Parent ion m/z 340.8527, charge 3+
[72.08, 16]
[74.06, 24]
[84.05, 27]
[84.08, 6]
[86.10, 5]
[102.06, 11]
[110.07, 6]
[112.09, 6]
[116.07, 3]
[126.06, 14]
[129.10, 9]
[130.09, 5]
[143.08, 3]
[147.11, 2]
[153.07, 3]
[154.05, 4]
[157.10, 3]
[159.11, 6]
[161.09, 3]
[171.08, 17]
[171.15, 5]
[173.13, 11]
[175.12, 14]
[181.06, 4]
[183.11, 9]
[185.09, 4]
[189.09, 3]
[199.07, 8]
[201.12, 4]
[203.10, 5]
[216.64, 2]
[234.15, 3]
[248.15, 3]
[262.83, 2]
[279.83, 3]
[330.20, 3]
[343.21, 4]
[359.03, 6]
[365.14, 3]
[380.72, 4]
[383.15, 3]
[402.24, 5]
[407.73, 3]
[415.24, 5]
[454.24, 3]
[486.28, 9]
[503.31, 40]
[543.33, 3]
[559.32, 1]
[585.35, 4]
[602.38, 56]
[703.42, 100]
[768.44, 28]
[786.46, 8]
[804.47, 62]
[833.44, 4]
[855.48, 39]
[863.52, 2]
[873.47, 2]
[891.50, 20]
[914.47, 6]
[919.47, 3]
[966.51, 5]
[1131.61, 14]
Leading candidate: ESTTVATRR
Match confidence: 99%
Other contenders: none found
PTMs: none
Theoretical neutral mass: 1019.5360 Da
Error: +0.3 ppm
Explained intensity: 65%
Source protein: Ribosomal oxygenase 2 (RIOX2, Q8IUF8)
Location: 299-307
Species: Homo sapiens
Measured neutral mass: 1019.536 Da
Fragment assignments: 72.08 imm. V, 74.06 imm. T, 84.05 imm. E-H2O, 102.06 a1+, 112.09 imm. R-NH3, 173.13 internal TV-CO, 175.12 y1+, 183.11 internal TV-H2O, 185.09 internal TT-H2O, 189.09 a2+, 199.07 b2-H2O+, 201.12 internal TV, 203.10 internal TT, 216.64 y3++, 343.21 y6-H2O++, 415.24 y3-NH3+, 486.28 y4-NH3+, 503.31 y4+, 585.35 y5-NH3+, 602.38 y5+, 703.42 y6+, 786.46 y7-H2O+, 804.47 y7+, 891.50 y8+

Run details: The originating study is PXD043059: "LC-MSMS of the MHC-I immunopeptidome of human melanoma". The analysed material came from Homo sapiens. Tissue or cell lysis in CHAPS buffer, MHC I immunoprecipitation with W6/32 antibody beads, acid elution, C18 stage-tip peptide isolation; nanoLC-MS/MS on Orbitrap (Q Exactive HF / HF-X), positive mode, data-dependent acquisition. Conditions of this sample: extract: MHC class I immunoprecipitated peptides. No protease digestion was performed before the peptides were measured.